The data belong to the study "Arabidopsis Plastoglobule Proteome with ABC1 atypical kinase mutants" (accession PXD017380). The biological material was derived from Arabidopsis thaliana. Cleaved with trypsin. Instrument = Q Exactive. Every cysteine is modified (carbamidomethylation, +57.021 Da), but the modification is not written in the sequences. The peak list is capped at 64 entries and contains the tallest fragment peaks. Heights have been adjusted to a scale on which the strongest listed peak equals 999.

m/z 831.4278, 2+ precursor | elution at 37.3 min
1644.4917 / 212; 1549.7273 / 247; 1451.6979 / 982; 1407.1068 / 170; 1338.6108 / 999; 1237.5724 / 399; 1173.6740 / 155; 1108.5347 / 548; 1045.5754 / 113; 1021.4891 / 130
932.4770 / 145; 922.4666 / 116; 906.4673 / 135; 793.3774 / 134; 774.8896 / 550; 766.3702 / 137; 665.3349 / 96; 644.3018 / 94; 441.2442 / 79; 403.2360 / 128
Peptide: IPLTESDLQFDLDR (high, 99%)
Chemical formula: C73H116N18O26 | Monoisotopic mass: 1660.8308 Da | Backbone bonds with an ion: 10 of 13 | Order taken from the database: F10-D11, L12-R14
Fragment ions:
mz,ion
403.2360,y3
665.3349,y5
766.3702,y13-NH3^2
774.8896,y13^2
793.3774,y6
906.4673,y7
1021.4891,y8
1108.5347,y9
1237.5724,y10
1338.6108,y11
1451.6979,y12